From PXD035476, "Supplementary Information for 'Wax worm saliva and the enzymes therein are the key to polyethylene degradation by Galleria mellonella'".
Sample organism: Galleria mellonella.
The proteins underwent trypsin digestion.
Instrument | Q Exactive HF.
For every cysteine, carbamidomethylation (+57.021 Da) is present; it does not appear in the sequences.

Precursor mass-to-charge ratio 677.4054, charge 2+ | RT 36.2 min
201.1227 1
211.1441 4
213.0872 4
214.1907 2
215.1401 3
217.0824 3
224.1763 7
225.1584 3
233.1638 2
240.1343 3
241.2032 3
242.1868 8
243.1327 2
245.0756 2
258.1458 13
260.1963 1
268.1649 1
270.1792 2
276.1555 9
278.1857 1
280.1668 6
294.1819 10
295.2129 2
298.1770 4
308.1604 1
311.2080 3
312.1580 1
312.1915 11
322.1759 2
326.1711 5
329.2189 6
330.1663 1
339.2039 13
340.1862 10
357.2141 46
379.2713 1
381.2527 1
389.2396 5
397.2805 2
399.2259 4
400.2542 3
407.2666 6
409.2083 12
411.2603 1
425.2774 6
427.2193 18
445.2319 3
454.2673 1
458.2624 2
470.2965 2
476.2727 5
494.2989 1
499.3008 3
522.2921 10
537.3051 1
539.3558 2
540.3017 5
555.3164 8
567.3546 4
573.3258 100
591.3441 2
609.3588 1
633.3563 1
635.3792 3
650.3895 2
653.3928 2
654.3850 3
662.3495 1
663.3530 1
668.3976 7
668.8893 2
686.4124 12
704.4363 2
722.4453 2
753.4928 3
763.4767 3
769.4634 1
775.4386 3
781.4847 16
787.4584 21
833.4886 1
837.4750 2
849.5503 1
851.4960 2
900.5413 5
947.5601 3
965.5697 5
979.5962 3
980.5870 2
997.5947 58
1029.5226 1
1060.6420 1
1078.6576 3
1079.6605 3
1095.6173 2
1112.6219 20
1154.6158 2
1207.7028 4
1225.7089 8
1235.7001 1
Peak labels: internal SL 201.1227, internal PI 211.1441, internal DP 213.0872, a2 214.1907, internal IT 215.1401, b2-H2O 224.1763, b2-NH3 225.1584, b2 242.1868, internal LE 243.1327, y2-H2O 258.1458, y2 276.1555, internal IPS-H2O 280.1668, internal PIT-H2O 294.1819, internal IPS 298.1770, internal SLE-H2O 312.1580, internal PIT 312.1915, internal LDP 326.1711, a3 329.2189, internal SLE 330.1663, b3-H2O 339.2039, b3-NH3 340.1862, b3 357.2141, y3 389.2396, internal TIPS 399.2259, internal IPSL 411.2603, internal PITI 425.2774, internal DPIT 427.2193, b4 454.2673, y4-H2O 458.2624, y4 476.2727, y9^2 499.3008, a5 539.3558, y5-H2O 555.3164, b5 567.3546, y5 573.3258, internal PITIPS 609.3588, b6-H2O 650.3895, b6 668.3976, precursor-NH3^2 668.8893, y6 686.4124, a7 753.4928, b7-H2O 763.4767, b7 781.4847, y7 787.4584, y8 900.5413, b9-H2O 947.5601, b9 965.5697, y9 997.5947, b10-H2O 1060.6420, b10 1078.6576, b10 iso1 1079.6605, y10 1112.6219, b11 1207.7028, y11 1225.7089
Putative IDs: {"KLDPITIPSLEK": 0.99}
Molecular formula: C62H108N14O19
Share of listed intensity explained: 82%
Cleavages seen: 11 of 11
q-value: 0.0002
Neutral mass: 1352.796 Da
Residues the ladder does not order: none